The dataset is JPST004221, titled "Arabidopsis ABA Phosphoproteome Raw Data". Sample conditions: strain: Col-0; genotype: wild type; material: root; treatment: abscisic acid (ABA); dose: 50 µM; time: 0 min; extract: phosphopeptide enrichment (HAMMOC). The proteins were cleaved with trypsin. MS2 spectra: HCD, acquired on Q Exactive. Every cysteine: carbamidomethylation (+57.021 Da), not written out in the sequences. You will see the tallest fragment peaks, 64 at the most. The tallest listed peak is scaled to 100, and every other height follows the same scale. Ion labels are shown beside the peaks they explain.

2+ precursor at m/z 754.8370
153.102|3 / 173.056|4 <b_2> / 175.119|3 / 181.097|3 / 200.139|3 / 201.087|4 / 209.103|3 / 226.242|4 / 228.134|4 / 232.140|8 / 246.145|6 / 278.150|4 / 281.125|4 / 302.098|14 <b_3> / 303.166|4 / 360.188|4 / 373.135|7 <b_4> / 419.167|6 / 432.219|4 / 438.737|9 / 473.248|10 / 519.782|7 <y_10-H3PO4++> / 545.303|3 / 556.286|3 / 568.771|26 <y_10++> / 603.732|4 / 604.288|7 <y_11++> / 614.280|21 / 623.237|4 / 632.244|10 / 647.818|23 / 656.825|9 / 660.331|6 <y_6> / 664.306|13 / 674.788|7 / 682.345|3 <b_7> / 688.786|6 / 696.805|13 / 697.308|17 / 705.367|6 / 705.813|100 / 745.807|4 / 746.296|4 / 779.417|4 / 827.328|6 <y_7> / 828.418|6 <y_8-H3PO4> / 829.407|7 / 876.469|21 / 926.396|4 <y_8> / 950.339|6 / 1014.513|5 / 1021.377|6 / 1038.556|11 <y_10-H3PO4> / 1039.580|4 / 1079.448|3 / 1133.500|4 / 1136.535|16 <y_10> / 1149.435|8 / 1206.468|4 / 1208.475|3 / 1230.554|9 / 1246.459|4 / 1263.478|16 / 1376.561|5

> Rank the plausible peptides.
* DGEAPIVS[Phospho]PNSSQK	0.98

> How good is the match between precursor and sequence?
Error in ppm: +2.6 (calculated m/z 754.8351).